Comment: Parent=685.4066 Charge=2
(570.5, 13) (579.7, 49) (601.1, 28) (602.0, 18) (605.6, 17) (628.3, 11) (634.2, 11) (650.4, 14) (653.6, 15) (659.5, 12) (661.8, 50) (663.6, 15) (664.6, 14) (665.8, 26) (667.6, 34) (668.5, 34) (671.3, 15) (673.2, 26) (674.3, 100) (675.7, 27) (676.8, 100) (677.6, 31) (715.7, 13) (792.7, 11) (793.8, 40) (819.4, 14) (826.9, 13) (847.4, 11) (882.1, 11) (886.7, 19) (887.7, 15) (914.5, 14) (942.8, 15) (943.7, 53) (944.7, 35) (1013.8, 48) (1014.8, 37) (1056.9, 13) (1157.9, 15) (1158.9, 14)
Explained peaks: y6 = 715.7 | y8 +GN = 886.7 | y9 +G = 943.7 | y10 +I = 1056.9 | y11 +T = 1157.9 | y11(2+) = 579.7 | precursor-18(2+) = 676.8 | y9 iso1 = 944.7
Proposed sequence: IVTIGGNVDQIIK (90%)
Modifications: none
Chemical formula: C61H108N16O19
Mass error: +0.7 ppm
Matched intensity: 28%
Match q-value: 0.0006
Order taken from the database: I1-V2, G6-N7, V8-K13

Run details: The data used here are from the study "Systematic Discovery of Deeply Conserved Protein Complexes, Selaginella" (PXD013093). Biological source: Selaginella moellendorffii. Experimental condition: run type: fraction series; material: green tissue; extract: native protein extract, size exclusion chromatography; fraction: SEC fraction 23. Digested with trypsin. Instrument: Orbitrap Fusion Lumos. MS2 resolution: low (0.5 m/z tolerance).